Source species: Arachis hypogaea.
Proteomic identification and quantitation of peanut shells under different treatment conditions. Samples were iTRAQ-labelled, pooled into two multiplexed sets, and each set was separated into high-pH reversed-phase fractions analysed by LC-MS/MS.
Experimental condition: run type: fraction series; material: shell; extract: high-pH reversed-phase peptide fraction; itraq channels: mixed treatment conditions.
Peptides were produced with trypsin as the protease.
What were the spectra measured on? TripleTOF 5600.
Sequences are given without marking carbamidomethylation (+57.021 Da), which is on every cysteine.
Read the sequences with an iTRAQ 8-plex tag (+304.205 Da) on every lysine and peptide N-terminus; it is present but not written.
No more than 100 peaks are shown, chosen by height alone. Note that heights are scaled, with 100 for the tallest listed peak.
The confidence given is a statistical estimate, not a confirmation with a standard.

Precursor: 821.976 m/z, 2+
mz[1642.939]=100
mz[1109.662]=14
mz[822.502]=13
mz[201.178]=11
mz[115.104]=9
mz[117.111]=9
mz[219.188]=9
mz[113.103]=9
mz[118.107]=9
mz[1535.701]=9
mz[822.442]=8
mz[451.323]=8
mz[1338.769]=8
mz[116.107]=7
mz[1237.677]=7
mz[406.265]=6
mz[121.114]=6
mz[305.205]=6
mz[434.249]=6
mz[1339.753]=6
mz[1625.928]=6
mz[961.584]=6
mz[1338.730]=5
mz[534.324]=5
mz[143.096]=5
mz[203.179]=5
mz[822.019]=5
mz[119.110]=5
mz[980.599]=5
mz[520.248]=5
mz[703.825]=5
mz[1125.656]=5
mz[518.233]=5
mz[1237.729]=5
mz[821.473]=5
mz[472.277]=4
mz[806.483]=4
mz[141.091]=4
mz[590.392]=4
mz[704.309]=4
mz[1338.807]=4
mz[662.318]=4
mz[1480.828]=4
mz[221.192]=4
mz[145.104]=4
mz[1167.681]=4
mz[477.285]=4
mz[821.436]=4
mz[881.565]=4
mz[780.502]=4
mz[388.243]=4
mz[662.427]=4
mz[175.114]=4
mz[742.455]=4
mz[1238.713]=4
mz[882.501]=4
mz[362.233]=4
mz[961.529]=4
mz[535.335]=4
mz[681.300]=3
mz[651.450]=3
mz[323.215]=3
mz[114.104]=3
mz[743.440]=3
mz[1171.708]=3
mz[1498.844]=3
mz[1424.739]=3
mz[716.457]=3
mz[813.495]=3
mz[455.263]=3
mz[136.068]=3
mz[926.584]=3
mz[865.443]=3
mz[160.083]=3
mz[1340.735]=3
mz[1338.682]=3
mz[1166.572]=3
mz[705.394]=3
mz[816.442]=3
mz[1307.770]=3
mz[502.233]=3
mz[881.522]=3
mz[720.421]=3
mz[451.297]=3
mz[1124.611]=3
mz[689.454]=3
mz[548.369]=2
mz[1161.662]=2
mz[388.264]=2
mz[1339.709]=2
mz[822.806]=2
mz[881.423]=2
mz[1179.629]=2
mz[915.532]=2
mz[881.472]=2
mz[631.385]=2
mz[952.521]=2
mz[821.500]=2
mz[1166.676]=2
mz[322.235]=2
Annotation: y7 at 816.442; y12 at 1237.677; b1 +T at 406.265; b3 +AG at 534.324; b4 +P at 631.385; y4-NH3 at 455.263; prec at 1642.939; reporter at 113.103; reporter at 114.104; reporter at 115.104; reporter at 116.107; reporter at 117.111; reporter at 118.107; reporter at 119.110; reporter at 121.114
Candidate sequences:
#1 TAGPPVVMNPISR: 0.90
Formula: C65[13C]7H123N20[15N]O20S | Share of listed intensity explained: 34% | Bond coverage: 4 of 12 | Residues whose order the peaks leave open: A2-G3, P5-V6, V7-R13